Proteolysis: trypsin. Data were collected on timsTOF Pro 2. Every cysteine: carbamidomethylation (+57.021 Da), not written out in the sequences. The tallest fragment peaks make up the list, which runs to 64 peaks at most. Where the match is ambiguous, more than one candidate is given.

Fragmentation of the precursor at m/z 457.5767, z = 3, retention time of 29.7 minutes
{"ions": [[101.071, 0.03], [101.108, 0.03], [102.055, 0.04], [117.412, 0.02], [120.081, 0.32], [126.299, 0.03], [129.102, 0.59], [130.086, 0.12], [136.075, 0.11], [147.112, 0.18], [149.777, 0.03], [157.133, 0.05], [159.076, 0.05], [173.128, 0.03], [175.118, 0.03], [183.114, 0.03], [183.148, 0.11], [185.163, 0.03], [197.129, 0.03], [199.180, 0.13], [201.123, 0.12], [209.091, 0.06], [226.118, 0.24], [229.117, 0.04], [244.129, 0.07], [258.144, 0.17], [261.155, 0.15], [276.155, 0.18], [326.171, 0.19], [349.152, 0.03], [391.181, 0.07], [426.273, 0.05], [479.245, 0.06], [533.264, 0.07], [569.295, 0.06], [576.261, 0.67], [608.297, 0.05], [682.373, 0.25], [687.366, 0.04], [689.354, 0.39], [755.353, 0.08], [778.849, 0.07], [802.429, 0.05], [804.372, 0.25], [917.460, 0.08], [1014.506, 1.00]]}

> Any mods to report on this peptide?
Negative.

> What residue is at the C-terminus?
That is lysine (K).

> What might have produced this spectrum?
IDKPLDIGQDEK
Match confidence: almost certain

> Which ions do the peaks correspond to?
- 1014.506: y9
- 576.261: y5
- 129.102: y1-H2O
- 682.373: b6
- 804.372: y7
- 326.171: int PLD
- 147.112: y1
- 276.155: y2
- 258.144: y2-H2O
- 201.123: a2
- 130.086: y1-NH3
- 917.460: y8
- 244.129: int DK
- 391.181: y3
- 102.055: immonium E
- 229.117: b2
- 101.071: immonium Q
- 101.108: immonium K

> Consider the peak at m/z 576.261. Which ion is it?
It is y5 at m/z 576.261: the last 5 residues (GQDEK), charge 1+.